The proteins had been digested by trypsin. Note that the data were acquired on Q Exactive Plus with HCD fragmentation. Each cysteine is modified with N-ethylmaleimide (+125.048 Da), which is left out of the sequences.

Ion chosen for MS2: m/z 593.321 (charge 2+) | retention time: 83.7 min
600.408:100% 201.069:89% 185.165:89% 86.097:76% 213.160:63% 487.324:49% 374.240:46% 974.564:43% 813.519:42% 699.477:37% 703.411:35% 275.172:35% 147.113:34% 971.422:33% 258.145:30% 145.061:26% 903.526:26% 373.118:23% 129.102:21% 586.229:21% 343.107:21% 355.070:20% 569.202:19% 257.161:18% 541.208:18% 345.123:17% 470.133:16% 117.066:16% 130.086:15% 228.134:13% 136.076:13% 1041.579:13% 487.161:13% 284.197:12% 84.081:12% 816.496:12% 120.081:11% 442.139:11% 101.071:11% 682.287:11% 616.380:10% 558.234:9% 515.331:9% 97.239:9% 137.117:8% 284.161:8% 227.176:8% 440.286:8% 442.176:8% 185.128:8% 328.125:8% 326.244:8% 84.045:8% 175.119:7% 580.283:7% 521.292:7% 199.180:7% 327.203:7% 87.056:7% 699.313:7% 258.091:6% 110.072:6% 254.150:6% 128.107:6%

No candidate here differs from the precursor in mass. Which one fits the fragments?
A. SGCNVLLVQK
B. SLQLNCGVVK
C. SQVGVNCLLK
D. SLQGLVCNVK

Chosen: A (SGCNVLLVQK).

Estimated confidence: secure
Peak assignments: {"600.408": "y(5)", "86.097": "immonium L/I", "487.324": "y(4)", "374.240": "y(3)", "813.519": "y(7)", "699.477": "y(6)", "275.172": "y(2)", "147.113": "y(1)", "258.145": "y(2)-NH3", "145.061": "b(2)", "373.118": "b(3)", "129.102": "y(1)-H2O", "586.229": "b(5)", "343.107": "internal-CN", "569.202": "b(5)-NH3", "257.161": "y(2)-H2O", "345.123": "a(3)", "470.133": "b(4)-NH3", "117.066": "a(2)", "130.086": "y(1)-NH3", "228.134": "internal-VQ", "1041.579": "y(8)", "487.161": "b(4)", "84.081": "immonium K-NH3", "101.071": "immonium Q", "682.287": "b(6)-NH3", "558.234": "a(5)", "227.176": "internal-LL", "440.286": "internal-NVLL", "442.176": "internal-CNV", "326.244": "internal-VLL", "84.045": "immonium Q-NH3", "521.292": "y(8)^2", "199.180": "internal-LL-CO", "327.203": "internal-NVL", "87.056": "immonium N", "699.313": "b(6)"}
Likely co-fragmented peptide: VLASLSTGVIAR (2+, m/z 593.86): y(1) 175.119, b(2) 213.160, b(3) 284.197, y(5) 515.331, y(6) 616.380, y(7) 703.411, y(8) 816.496, y(9) 903.526, y(10) 974.564